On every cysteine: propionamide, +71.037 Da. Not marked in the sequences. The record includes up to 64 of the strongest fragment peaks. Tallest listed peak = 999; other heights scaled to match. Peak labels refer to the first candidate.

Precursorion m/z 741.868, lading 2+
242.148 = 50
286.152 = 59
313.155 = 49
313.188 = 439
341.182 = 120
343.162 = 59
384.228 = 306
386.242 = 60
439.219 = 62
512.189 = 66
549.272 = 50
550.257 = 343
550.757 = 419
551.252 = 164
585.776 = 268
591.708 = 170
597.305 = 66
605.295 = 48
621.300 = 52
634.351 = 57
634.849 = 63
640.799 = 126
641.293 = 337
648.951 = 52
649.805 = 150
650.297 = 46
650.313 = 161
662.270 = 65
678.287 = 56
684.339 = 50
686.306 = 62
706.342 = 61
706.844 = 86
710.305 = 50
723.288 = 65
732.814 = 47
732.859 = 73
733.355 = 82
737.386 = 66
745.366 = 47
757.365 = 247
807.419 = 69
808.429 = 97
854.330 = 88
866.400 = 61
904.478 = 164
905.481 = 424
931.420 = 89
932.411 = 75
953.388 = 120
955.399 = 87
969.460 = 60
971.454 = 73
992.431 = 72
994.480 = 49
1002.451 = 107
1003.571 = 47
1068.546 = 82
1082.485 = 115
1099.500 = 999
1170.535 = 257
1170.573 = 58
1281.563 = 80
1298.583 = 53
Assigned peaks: 757.365 = y6, 931.420 = y7, 1002.451 = y8, 1099.500 = y9, 550.257 = y9²⁺, 1170.535 = y10, 585.776 = y10²⁺, 1298.583 = y11, 649.805 = y11²⁺, 706.342 = y12²⁺, 313.188 = b3, 384.228 = b4, 1082.485 = y9-NH3, 1281.563 = y11-NH3, 640.799 = y11-H2O²⁺, 641.293 = y11-NH3²⁺, 732.859 = precursor-H2O²⁺, 733.355 = precursor-NH3²⁺, 723.288 = internal-PACHEN, 550.757 = y9²⁺ isotope, 706.844 = y12²⁺ isotope
Peptide: ALQAPACHENMVK
Assignment confidence: 99%
Modified residues: only the fixed ones | Calculated monoisotopic mass: 1481.7119 Da | Backbone bonds with an ion: 7 of 12 | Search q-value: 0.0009 | Protein match: AP-2 complex subunit alpha-1 (AP2A1, O95782) | Location: 486-498 | Organism: Homo sapiens | Measured neutral mass: 1481.721 Da

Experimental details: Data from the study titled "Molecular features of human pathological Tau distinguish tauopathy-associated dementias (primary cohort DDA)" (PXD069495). The sample was prepared from Homo sapiens. Protein cleavage by trypsin. Measurements were performed with timsTOF Pro as the instrument.